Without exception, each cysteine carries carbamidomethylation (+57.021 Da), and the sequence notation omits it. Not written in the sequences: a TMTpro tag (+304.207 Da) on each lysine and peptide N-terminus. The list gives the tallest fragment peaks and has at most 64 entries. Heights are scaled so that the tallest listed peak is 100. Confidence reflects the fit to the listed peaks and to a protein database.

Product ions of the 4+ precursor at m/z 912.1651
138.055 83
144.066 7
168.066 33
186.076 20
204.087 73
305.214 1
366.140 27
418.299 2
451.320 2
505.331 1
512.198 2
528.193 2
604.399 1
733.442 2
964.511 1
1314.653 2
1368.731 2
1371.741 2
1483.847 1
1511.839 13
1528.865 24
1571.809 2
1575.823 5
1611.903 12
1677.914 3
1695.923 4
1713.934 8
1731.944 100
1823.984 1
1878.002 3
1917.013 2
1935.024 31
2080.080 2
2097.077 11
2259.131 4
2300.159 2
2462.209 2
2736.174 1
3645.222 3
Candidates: {"LSVECANK carrying about 2117 Da of N-glycan of unsettled composition": 0.90}
Peak identities: y1 = 451.320 | b1 = 418.299 | b2 = 505.331 | b3 = 604.399 | b4 = 733.442 | b6 = 964.511 | HexNAc fragment oxonium = 138.055 | HexNAc fragment oxonium = 144.066 | HexNAc-2H2O oxonium = 168.066 | HexNAc-H2O oxonium = 186.076 | HexNAc oxonium = 204.087 | HexHexNAc oxonium = 366.140 | Hex2HexNAc oxonium = 528.193 | Y0 = 1528.865 | Y1 = 1731.944 | Y2 = 1935.024 | Y3 = 2097.077 | Y4 = 2259.131 | cleaved tag = 305.214

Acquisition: The sample was taken from Rattus norvegicus. Cleavage enzyme: trypsin. For these measurements the instrument was Q Exactive HF.